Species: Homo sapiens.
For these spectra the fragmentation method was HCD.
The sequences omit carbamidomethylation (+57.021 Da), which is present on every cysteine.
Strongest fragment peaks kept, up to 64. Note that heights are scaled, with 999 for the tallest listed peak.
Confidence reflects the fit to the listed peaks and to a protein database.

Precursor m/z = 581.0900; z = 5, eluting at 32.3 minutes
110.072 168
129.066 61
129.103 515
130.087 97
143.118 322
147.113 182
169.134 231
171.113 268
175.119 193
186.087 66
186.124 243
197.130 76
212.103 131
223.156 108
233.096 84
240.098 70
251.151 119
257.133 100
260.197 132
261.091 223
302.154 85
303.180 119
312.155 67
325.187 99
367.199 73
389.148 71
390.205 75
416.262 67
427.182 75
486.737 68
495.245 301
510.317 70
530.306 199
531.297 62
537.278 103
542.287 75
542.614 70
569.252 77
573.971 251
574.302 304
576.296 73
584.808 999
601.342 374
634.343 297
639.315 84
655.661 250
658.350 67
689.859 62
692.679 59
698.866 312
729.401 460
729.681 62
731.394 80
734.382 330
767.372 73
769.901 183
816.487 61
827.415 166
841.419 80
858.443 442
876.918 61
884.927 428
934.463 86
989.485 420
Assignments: y1 +R (175.12) | y5 (658.35) | y9(2+) (584.81) | y9(3+) (390.21) | y10(2+) +V (634.34) | y11(2+) +E (698.87) | y12(2+) +A (734.38) | y13(2+) +A (769.90) | y14(2+) +D (827.42) | y15(2+) +D (884.93) | y16(2+) +V (934.46) | y17(3+) +P (655.66) | b1 +(ac)-K (171.11) | y9-NH3(2+) (576.30) | y11-H2O(2+) (689.86) | a1 (143.12) | PVD internal (312.16) | PNI internal (325.19) | PVDD internal (427.18) | PNIGQE internal (639.32)
Proposed peptides:
  (ac)-KPNIGQEQPVDDAAEVPQREPEKER: 90%
PTMs: acetylation on the N-terminus; Formula: C122H197N37O45; Calculated monoisotopic mass: 2900.4264 Da; Share of listed intensity explained: 40%; Species: Homo sapiens; Order not shown by the fragments: P2-Q8, P17-E20, P21-E24